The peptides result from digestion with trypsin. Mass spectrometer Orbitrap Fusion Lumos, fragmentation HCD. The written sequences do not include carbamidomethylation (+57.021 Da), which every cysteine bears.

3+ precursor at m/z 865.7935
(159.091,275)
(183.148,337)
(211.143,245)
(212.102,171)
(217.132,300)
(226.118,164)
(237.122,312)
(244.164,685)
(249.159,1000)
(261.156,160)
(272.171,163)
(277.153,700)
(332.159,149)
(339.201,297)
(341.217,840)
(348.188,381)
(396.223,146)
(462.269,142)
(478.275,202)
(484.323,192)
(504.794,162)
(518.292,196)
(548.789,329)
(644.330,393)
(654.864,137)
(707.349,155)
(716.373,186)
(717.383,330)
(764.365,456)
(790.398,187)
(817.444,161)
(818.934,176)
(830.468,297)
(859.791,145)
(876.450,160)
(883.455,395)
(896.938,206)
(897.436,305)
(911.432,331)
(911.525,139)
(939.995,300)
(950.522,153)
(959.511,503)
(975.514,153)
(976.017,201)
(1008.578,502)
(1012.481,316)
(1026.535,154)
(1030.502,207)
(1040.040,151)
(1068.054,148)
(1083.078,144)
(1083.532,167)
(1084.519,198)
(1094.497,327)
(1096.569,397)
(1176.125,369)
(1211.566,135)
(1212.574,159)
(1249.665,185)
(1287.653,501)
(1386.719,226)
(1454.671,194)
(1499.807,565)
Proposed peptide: PFSVLTERELDVLHELAQGLSNK [0.99]
Calculated mass: 2594.3704 Da; Precursor error: -4.5 ppm; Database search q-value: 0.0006; Cleavage: one end was not made by the enzyme; Order not shown by the fragments: E7-D11, N22-K23
Annotation: 217.132 [a2], 261.156 [y2], 332.159 [b3], 348.188 [y3], 518.292 [y5], 548.789 [y10 2+], 644.330 [b11 2+], 654.864 [y12 2+], 717.383 [y7], 818.934 [b14 2+], 830.468 [y8], 859.791 [precursor-H2O 3+], 883.455 [b15 2+], 939.995 [b16 2+], 959.511 [y9], 975.514 [b17 2+], 976.017 [y17 2+], 1026.535 [y18 2+], 1068.054 [b19 2+], 1083.078 [y19 2+], 1096.569 [y10], 1176.125 [y21 2+], 1249.665 [y22 2+], 1287.653 [b11], 1386.719 [b12], 1499.807 [b13]